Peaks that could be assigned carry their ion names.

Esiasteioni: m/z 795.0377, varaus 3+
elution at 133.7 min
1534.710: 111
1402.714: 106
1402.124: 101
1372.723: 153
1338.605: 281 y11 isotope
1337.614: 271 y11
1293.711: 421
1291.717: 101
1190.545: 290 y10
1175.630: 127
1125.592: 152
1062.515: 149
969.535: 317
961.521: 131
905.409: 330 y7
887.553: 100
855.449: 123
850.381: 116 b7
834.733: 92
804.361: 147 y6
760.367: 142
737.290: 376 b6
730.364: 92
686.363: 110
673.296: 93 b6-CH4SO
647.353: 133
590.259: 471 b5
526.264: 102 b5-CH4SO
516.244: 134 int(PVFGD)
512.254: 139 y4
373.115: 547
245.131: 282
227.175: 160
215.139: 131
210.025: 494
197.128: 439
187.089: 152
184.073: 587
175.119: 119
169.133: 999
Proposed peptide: M[Oxidation]QSNIM[Oxidation]IPVFGDLTYEFSMK
ID confidence: good, 90%
Modifications: oxidation on M1 and oxidation on M6; Monoisotopic mass: 2382.0946 Da; Precursor mass error: -1.4 ppm; Bonds covered: 8 of 19; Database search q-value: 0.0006; Species: Salmo salar; Neutral mass: 2382.091 Da

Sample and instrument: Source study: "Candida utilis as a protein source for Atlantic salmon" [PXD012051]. Derived from Salmo salar. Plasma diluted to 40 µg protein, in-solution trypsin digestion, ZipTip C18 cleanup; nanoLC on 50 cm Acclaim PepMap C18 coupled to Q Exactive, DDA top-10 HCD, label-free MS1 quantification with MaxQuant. Conditions of this sample: material: blood plasma. Proteolysis was carried out with trypsin. Instrument of acquisition: Q Exactive.